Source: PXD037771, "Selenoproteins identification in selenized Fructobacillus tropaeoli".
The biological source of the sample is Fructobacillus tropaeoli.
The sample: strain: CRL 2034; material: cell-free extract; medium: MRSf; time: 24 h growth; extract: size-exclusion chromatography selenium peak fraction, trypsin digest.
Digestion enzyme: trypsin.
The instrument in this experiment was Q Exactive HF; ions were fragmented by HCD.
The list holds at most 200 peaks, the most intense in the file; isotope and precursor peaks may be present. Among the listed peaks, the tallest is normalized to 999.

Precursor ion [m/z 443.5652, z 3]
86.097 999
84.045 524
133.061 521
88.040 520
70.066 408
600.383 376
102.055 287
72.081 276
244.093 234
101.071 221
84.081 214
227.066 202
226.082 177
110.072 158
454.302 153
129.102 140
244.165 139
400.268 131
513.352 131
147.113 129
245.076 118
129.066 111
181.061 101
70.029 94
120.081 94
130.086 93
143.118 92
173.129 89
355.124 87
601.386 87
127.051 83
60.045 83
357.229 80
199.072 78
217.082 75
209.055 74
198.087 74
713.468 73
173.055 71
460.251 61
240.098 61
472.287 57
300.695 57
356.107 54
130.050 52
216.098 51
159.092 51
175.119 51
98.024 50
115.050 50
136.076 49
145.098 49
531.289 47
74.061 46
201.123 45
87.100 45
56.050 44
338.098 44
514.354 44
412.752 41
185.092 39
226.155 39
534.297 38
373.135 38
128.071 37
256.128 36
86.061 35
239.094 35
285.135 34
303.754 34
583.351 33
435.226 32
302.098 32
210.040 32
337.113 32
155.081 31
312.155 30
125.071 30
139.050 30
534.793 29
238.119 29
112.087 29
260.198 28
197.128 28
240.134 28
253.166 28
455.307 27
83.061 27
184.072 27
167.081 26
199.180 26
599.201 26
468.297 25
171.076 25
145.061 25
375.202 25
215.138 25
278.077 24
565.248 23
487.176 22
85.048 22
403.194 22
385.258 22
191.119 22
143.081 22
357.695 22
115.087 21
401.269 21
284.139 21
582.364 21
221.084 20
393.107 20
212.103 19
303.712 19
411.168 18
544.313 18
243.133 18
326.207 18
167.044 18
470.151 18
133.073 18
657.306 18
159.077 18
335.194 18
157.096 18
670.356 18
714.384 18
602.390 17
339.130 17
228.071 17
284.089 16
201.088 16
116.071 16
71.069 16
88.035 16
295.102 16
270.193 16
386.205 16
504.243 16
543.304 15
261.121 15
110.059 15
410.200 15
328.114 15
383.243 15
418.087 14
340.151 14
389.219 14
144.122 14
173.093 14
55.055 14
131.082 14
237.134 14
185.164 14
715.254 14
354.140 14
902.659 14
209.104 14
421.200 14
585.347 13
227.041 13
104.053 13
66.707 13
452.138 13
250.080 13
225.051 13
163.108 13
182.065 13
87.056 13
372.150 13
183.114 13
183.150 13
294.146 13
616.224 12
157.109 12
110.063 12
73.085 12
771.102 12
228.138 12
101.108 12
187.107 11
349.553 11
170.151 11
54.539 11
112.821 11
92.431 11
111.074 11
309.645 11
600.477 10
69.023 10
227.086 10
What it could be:
1. DQQDELSLRPK: 99%
Modifications: none | Theoretical neutral mass: 1327.6732 Da | Error: +0.4 ppm | Matched intensity: 57% | Protein: Holliday junction branch migration complex subunit RuvB (ruvB, A0ABM9MPX6) | Position in protein: 38-48 | Neutral mass: 1327.674 Da | Stretches of unproven order: D1-Q2
Ion assignments: 60.045: imm S, 70.066: imm P, 71.069: imm P isotope, 74.061: y1++, 84.045: imm E-H2O, 84.081: imm K-NH3, 85.048: imm E-H2O isotope, 86.097: imm L/I, 87.100: imm L/I isotope, 88.040: a1, 101.071: imm Q, 101.108: imm K, 102.055: imm E, 112.087: imm R-NH3, 129.102: y1-H2O, 130.086: y1-NH3, 147.113: y1, 173.129: internal LS-CO, 183.114: internal LS-H2O, 201.123: internal LS, 215.138: internal EL-CO, 216.098: a2, 217.082: internal DE-CO, 226.082: b2-H2O, 226.155: y2-H2O, 227.066: b2-NH3, 228.071: b2-NH3 isotope, 243.133: internal EL, 244.093: b2, 244.165: y2, 245.076: internal DE, 270.193: internal LR, 300.695: y5++, 354.140: b3-H2O, 355.124: b3-NH3, 372.150: b3, 373.135: internal QDE, 383.243: y3-NH3, 400.268: y3, 401.269: y3 isotope, 412.752: y7-H2O++, 470.151: b4-NH3, 487.176: b4, 513.352: y4, 514.354: y4 isotope, 534.297: y9-H2O++, 543.304: y9++, 583.351: y5-NH3, 599.201: b5-NH3, 600.383: y5, 601.386: y5 isotope, 602.390: y5 2nd isotope, 616.224: b5, 713.468: y6